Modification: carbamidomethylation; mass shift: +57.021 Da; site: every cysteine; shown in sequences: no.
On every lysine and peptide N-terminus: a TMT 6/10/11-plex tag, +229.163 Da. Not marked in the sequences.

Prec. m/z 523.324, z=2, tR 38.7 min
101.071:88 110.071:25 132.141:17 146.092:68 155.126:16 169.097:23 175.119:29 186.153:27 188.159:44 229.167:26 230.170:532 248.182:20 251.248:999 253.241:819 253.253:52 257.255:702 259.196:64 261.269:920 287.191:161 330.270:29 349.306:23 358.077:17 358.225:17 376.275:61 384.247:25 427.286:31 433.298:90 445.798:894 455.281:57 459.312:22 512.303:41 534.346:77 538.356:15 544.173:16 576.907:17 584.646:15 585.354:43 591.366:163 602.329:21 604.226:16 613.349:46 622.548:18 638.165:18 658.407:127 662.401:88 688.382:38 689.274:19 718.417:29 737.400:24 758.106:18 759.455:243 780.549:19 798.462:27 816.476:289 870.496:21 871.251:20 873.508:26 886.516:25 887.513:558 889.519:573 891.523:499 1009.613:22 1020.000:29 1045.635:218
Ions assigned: {"230.170": "cleaved tag", "259.196": "a1", "287.191": "b1", "376.275": "y1", "384.247": "b2", "427.286": "a3", "433.298": "y2", "455.281": "b3", "512.303": "b4", "534.346": "y3", "585.354": "a5", "591.366": "y4", "613.349": "b5", "662.401": "y5", "759.455": "y6", "1045.635": "precursor"}
Proposed sequence: GPAGTGK
Conf.: 0.90
Mods: only the fixed ones; Formula: C40[13C]8H82N10[15N]2O13; Theoretical neutral mass: 1044.6333 Da; Matched intensity: 21%; Neutral mass: 1044.633 Da

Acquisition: The sample was prepared from Mytilus galloprovincialis. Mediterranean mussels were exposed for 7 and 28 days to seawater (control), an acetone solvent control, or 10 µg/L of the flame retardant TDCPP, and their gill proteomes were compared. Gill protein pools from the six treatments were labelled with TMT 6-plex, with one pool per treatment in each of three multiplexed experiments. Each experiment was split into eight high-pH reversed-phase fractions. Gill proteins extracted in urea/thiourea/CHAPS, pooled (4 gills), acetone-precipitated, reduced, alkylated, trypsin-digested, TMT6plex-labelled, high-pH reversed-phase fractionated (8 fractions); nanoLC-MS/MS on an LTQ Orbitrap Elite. Experimental condition: run type: fraction series; material: gills; mixed conditions: control, solvent control (acetone) and TDCPP 10 µg/L at 7 and 28 days; extract: high pH reversed-phase peptide fraction; fraction: fraction 5. Enzyme used for proteolysis: trypsin. The instrument used was LTQ Orbitrap Elite.